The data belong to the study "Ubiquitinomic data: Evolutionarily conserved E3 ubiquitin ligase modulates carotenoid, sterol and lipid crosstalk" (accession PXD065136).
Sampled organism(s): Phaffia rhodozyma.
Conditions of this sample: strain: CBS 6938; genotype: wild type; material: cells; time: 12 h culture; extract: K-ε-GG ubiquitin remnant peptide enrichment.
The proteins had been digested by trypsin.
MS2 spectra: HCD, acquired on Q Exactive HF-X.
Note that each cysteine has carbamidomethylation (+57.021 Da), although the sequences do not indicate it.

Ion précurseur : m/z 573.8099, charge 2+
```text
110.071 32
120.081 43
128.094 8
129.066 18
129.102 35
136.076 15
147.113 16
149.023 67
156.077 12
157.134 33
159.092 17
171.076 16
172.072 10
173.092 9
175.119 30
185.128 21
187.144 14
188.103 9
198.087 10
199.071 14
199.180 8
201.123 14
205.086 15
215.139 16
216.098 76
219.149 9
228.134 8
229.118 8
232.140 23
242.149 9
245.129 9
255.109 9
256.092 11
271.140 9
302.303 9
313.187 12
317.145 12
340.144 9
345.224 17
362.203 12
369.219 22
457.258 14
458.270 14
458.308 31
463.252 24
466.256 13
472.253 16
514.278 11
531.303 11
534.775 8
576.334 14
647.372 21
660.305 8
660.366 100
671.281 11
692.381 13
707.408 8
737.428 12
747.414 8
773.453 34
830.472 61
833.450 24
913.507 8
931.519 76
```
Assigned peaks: 175.12 y1, 232.14 y2, 345.22 y3, 458.31 y4, 660.37 y6, 773.45 y7, 830.47 y8, 931.52 y9, 216.10 b2, 317.15 b3, 913.51 y9-H2O, 457.26 y9-H2O++, 514.28 y10-H2O++, 198.09 b2-H2O, 199.07 b2-NH3, 188.10 a2, 201.12 internal LS, 229.12 internal DI
Likeliest peptide: TNTGLSDIIGR (confidence 99%)
Formula: C47H83N15O18
Protein: Phospholipid-transporting ATPase (A0A0F7SG86)
Order not shown by the fragments: T1-N2, S6-D7